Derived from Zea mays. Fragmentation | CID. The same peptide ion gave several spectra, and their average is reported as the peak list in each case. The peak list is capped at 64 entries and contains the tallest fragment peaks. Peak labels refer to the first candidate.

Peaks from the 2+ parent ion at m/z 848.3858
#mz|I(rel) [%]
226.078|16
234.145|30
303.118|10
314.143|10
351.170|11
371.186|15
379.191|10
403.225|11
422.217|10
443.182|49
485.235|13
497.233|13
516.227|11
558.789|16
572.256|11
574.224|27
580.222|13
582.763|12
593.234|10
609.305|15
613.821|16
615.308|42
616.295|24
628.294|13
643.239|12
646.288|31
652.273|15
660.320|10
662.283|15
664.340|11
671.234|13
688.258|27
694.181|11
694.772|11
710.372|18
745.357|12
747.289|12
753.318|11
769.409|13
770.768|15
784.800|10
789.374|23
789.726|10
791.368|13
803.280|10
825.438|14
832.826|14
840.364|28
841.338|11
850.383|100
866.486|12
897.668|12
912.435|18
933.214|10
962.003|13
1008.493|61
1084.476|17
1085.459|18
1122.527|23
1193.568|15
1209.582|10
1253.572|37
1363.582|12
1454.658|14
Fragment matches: 234.145: y2, 609.305: y5, 710.372: y6, 1008.493: y9, 1122.527: y10, 1253.572: y11, 791.368: y14^2+, 314.143: b3, 443.182: b4, 574.224: b5, 688.258: b6, 226.078: b2-NH3, 671.234: b6-NH3, 660.320: int PSNTIF
Best candidate: NQAEMNPSNTIFDSK
Estimated probability: 0.99
Next best: none in contention
Monoisotopic mass: 1694.7570 Da
Cleavages seen: 8 of 14
Residues whose order the peaks leave open: Q2-A3, P7-N9, I11-D13, S14-K15